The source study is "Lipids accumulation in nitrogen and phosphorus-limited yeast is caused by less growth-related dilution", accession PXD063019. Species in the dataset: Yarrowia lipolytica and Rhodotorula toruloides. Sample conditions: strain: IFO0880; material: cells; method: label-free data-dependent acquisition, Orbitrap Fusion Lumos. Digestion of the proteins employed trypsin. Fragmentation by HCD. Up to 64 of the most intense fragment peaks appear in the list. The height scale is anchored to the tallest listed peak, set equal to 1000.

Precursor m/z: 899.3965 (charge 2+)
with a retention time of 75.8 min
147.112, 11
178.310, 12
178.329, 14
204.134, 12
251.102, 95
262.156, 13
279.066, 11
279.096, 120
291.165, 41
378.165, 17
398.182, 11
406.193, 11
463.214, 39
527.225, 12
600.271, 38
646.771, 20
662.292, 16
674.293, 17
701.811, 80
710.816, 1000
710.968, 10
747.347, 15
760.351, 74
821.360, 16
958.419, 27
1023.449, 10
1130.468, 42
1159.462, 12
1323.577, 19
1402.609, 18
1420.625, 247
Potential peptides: {"DYVPFH(ox)EFFHGDSGK": "75%"}
Labelled peaks:
147.112, 11 [y(1)]
178.310, 12 [?]
178.329, 14 [?]
204.134, 12 [y(2)]
251.102, 95 [a(2)]
262.156, 13 [?]
279.066, 11 [?]
279.096, 120 [b(2)]
291.165, 41 [y(3)]
378.165, 17 [b(3)]
398.182, 11 [PFH(ox) internal]
406.193, 11 [y(4)]
463.214, 39 [y(5)]
527.225, 12 [PFH(ox)E internal]
600.271, 38 [y(6)]
646.771, 20 [?]
662.292, 16 [y(11)^2+]
674.293, 17 [PFH(ox)EF internal]
701.811, 80 [y(12)-H2O^2+]
710.816, 1000 [y(12)^2+]
710.968, 10 [?]
747.347, 15 [y(7)]
760.351, 74 [y(13)^2+]
821.360, 16 [PFH(ox)EFF internal]
958.419, 27 [?]
1023.449, 10 [y(9)]
1130.468, 42 [?]
1159.462, 12 [?]
1323.577, 19 [y(11)]
1402.609, 18 [y(12)-H2O]
1420.625, 247 [y(12)]